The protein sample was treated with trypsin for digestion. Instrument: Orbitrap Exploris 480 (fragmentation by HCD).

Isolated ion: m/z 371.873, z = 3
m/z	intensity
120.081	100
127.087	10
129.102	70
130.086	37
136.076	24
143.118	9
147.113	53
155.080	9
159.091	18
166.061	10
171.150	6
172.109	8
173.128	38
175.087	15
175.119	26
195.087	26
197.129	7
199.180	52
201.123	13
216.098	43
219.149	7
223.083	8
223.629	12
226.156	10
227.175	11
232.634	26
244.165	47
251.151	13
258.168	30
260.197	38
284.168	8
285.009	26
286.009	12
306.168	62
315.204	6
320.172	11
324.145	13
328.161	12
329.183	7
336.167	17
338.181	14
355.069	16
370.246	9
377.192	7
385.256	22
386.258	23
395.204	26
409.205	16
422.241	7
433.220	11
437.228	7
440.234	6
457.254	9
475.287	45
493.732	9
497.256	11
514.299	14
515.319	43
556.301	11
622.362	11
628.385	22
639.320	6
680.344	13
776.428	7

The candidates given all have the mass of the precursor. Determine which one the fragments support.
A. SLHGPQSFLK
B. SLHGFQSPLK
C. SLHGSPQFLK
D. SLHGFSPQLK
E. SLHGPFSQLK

Best fit: E

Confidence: 99%
Marked peaks: 120.081: imm(F), 129.102: y1-H2O, 130.086: y1-NH3, 147.113: y1, 173.128: a2, 201.123: b2, 260.197: y2, 320.172: b6^2, 329.183: internal-SQL, 338.181: b3, 370.246: y3-H2O, 377.192: b4-H2O, 395.204: b4, 457.254: y8^2, 475.287: y4, 622.362: y5, 639.320: b6, 776.428: y7